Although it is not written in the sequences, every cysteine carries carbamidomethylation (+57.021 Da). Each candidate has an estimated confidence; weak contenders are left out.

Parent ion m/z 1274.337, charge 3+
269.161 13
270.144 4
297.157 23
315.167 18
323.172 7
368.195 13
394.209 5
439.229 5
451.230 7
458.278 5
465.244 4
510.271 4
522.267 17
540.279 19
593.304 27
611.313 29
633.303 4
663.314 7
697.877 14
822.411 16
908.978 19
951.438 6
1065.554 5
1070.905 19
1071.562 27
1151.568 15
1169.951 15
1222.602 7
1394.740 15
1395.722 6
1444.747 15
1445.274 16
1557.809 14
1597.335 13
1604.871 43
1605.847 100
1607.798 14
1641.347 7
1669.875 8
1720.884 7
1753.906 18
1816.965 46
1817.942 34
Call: ATAAPAGAPPQPQDLEFTKLPN[Deamidated]GLVIASLENYSPVSR - 90%
Modifications: deamidation on N22
Molecular formula: C171H270N44O55
Calculated mass: 3819.9683 Da
Intensity explained: 71%
Backbone bonds with an ion: 12 of 36
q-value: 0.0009
Protein's organism: Homo sapiens
Neutral mass: 3819.989 Da
Order not shown by the fragments: A1-A4, P5-A6, P9-Q11, P12-L20, P21-N22, G23-I26, S28-L29, N31-S33, P34-R37
Peaks accounted for: 458.28 y4; 822.41 y7 +NYS; 951.44 y8 +E; 1151.57 y10 +SL; 1222.60 y11 +A; 1604.87 y15; 1816.97 y17 +PN[Deamidated]; 908.98 y17(2+); 1444.75 y26(2+); 1605.85 y29(2+) +PPQ; 1641.35 y30(2+) +A; 1669.88 y31(2+) +G; 1753.91 y33(2+) +PA; 315.17 b4; 540.28 b7 +PAG; 611.31 b8 +A; 1071.56 y20-NH3(2+); 1597.34 y29-NH3(2+); 297.16 b4-H2O; 394.21 b5-H2O; 465.24 b6-H2O; 522.27 b7-H2O; 593.30 b8-H2O; 323.17 internal-PPQ; 451.23 internal-PQPQ; 663.31 internal-PPQPQD

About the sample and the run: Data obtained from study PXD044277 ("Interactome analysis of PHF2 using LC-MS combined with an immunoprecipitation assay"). The analysed material came from Homo sapiens. Recorded for this sample: strain: HepG2; material: cells; genotype: overexpression of Flag/SBP-tagged PHF2; extract: streptavidin affinity pull-down; treatment: bait: Flag/SBP-PHF2. Enzymatic digestion was performed using trypsin. Instrument = Q Exactive; fragmentation = HCD.